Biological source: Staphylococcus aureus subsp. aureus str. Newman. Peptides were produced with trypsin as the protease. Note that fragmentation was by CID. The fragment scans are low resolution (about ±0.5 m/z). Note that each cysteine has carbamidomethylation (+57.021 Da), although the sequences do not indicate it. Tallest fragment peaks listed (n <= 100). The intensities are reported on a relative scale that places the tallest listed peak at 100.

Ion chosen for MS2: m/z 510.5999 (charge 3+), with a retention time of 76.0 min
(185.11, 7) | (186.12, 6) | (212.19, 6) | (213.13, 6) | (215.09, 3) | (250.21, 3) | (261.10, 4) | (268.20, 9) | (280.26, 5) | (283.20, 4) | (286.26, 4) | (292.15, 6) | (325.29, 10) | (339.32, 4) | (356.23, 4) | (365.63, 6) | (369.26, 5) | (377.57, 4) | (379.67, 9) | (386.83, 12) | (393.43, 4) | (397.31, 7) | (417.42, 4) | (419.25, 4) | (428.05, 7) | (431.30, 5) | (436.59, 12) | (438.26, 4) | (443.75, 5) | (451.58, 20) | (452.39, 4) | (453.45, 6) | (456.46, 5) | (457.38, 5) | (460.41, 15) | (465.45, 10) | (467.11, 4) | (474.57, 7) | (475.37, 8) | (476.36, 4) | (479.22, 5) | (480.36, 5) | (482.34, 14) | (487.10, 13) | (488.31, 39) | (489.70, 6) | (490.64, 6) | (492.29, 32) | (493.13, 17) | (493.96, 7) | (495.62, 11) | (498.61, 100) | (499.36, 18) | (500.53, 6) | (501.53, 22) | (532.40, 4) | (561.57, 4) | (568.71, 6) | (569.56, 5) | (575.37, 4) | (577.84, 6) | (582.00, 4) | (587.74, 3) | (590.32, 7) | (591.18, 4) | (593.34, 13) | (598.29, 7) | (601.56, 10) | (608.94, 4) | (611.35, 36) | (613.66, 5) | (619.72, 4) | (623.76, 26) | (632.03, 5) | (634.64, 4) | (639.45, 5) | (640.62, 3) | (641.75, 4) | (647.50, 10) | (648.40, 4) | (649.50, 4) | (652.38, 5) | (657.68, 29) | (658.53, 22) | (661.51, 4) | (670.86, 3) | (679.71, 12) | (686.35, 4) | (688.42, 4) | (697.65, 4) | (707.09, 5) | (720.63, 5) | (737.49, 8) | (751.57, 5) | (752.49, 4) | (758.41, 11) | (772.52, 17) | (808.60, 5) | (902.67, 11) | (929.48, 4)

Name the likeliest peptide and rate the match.
EHASSVFNGIGYIK(+8.01)
ID confidence: almost certain, 99%
Could also be: nothing close

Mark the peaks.
268.20 is y2, 379.67 is b7(2+), 386.83 is y7(2+), 431.30 is y3, 436.59 is b8(2+), 460.41 is y8(2+), 465.45 is b9(2+), 488.31 is y4, 593.34 is b6-H2O, 601.56 is y5, 611.35 is b6, 758.41 is b7, 772.52 is y7, 929.48 is b9

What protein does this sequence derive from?
FeS assembly protein SufD (sufD, A0A0H3KFA1), residues 322 to 335.

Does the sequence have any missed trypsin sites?
No site was missed.

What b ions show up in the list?
b6, b7, b8 and b9.